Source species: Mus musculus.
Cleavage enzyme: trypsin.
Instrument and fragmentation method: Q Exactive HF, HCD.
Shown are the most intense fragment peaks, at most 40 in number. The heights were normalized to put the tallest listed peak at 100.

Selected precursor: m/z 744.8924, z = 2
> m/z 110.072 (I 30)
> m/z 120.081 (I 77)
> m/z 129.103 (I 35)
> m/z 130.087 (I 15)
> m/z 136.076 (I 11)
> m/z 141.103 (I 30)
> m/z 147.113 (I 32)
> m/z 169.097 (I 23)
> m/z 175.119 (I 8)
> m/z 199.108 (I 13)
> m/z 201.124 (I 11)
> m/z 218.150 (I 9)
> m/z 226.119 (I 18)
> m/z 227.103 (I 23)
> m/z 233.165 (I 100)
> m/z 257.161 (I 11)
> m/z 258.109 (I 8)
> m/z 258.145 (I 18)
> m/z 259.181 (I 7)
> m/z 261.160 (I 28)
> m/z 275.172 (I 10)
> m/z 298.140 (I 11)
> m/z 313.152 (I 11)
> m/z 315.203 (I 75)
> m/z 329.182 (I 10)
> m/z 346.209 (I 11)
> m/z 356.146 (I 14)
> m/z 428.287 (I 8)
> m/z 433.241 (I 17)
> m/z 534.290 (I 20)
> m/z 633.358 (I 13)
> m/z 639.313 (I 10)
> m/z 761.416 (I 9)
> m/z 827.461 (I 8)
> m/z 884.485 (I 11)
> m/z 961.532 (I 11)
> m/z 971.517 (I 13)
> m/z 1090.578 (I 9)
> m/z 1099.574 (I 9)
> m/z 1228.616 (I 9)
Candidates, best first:
* FIEGASGPQSSIPAK [0.99]
Mods: none; Monoisotopic mass: 1487.7620 Da; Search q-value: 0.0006; Species: Mus musculus; Residues the ladder does not order: F1-I2, G4-A5, P8-S11
Explained peaks:
120.08 imm. F
129.10 y1-H2O
130.09 y1-NH3
141.10 internal PA-CO
147.11 y1
169.10 internal PA
201.12 y2-NH3
218.15 y2
226.12 internal PQ
233.17 a2
258.11 internal EGA
261.16 b2
313.15 internal PQS
315.20 y3
428.29 y4
827.46 y8
884.49 y9
971.52 y10
1099.57 y12
1228.62 y13